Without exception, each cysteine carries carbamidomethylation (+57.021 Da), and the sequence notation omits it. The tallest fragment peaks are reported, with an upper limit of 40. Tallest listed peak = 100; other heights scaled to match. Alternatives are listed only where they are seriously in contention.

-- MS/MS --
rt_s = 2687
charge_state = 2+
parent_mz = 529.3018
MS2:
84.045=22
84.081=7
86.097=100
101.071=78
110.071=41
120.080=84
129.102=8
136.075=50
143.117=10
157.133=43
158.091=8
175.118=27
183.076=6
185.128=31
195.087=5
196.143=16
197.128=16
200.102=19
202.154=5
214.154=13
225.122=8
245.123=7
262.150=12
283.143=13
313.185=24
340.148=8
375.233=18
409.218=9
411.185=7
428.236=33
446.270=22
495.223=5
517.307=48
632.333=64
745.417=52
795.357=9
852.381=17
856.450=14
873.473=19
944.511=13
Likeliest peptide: LAQLDAALSR
ID confidence: 99%
PTMs: none
Molecular formula: C45H80N14O15
Share of listed intensity explained: 66%
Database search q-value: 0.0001
Protein match: Coproporphyrinogen III oxidase (hemY, A0A0K2G9A8)
Location: 434-443
Measured neutral mass: 1056.589 Da
Stretches of unproven order: none
Labelled peaks:
  84.05 imm(Q-NH3)
  86.10 imm(L/I)
  101.07 imm(Q)
  157.13 a2+
  158.09 y1-NH3+
  175.12 y1+
  185.13 b2+
  200.10 AQ internal
  245.12 y2-NH3+
  262.15 y2+
  313.19 b3+
  375.23 y3+
  428.24 y8-H2O++
  446.27 y4+
  517.31 y5+
  632.33 y6+
  745.42 y7+
  856.45 y8-NH3+
  873.47 y8+
  944.51 y9+

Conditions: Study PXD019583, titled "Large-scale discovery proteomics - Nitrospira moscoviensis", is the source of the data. Sample: Nitrospira moscoviensis. Digested with trypsin. Data acquired on Q Exactive.